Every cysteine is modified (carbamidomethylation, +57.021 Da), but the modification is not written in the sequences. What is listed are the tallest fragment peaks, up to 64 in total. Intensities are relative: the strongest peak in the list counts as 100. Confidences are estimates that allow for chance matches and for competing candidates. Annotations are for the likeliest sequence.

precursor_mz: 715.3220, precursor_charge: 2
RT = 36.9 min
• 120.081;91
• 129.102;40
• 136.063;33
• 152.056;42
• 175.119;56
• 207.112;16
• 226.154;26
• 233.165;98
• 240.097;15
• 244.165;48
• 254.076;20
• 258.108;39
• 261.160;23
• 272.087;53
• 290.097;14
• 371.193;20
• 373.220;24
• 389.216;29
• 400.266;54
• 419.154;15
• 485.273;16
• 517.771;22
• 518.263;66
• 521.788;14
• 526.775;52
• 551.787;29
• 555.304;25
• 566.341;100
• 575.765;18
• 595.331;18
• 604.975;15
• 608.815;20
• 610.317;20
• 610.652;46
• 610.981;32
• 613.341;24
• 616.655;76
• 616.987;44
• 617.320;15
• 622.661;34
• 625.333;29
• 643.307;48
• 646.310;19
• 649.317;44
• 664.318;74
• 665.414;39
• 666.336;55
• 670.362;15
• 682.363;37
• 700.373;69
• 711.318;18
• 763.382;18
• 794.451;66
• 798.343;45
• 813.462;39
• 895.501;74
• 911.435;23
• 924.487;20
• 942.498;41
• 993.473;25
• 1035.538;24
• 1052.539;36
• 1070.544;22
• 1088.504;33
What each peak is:
* 244.17 = y2
* 664.32 = y5
* 763.38 = y6
* 993.47 = y8
* 290.10 = b3
* 129.10 = y1-H2O
* 226.15 = y2-H2O
* 566.34 = y5-H3PO4
* 646.31 = y5-H2O
* 665.41 = y6-H3PO4
* 794.45 = y7-H3PO4
* 895.50 = y8-H3PO4
* 521.79 = y9-H3PO4^2
* 608.82 = y11-H3PO4^2
* 272.09 = b3-H2O
* 419.15 = b4-H2O
* 1088.50 = b10-H3PO4
* 666.34 = p-H3PO4^2
* 120.08 = Imm-F
Suggested sequence: DSSFTEVPRS[Phospho]PK (confidence 0.99)
Mods: phosphorylation on S10 | Elemental formula: C58H93N16O24P | Precursor error: +0.6 ppm | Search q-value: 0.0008 | Protein match: Supervillin (SVIL, O95425) | Position in protein: 236-247 | Species: Homo sapiens | Measured neutral mass: 1428.629 Da | Order taken from the database: D1-S3, T5-E6, P8-S10, P11-K12

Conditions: Source species: Homo sapiens. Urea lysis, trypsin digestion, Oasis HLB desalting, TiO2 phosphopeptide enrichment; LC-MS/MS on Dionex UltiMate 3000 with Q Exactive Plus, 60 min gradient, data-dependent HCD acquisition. Recorded for this sample: material: cancer cell line. Peptides were generated by digestion with trypsin. The instrument in this experiment was Q Exactive Plus.